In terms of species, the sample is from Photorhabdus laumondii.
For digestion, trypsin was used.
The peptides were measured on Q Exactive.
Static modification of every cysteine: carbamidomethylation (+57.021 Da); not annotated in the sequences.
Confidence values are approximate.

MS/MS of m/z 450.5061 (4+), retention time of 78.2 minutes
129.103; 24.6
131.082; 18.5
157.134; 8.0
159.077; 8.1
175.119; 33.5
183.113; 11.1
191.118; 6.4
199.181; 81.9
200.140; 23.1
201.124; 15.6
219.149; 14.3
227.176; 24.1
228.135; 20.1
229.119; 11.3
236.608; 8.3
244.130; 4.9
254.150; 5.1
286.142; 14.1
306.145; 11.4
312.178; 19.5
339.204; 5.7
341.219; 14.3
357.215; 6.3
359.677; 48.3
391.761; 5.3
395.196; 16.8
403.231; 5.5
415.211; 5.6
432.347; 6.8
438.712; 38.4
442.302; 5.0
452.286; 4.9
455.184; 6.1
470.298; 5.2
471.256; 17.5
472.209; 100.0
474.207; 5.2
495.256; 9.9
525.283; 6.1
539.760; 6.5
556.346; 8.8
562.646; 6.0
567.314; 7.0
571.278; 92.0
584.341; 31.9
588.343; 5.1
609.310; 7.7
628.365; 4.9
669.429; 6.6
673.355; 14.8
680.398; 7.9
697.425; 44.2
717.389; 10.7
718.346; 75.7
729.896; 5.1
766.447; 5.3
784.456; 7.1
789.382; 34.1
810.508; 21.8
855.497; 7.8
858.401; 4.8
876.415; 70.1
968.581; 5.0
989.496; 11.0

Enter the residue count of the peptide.
15 residues in total.

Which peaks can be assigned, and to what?
175.119 → y1
312.178 → y2
472.209 → y3
236.608 → y3²⁺
571.278 → y4
286.142 → y4²⁺
718.346 → y5
359.677 → y5²⁺
789.382 → y6
395.196 → y6²⁺
876.415 → y7
438.712 → y7²⁺
989.496 → y8
495.256 → y8²⁺
609.310 → y10²⁺
673.355 → y11²⁺
729.896 → y12²⁺
562.646 → y14³⁺
227.176 → b2
341.219 → b3
697.425 → b6
810.508 → b7
455.184 → y3-NH3
858.401 → y7-H2O
680.398 → b6-NH3
199.181 → a2
669.429 → a6
131.082 → internal-SA-CO
159.077 → internal-SA
183.113 → internal-IS-H2O
200.140 → internal-LN-CO
201.124 → internal-IS
228.135 → internal-LN
229.119 → internal-DI
244.130 → internal-KD
306.145 → internal-SAF
357.215 → internal-LKD
470.298 → internal-LKDI
471.256 → internal-NLKD

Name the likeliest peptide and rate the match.
* LLNLKDIISAFVCHR: 99%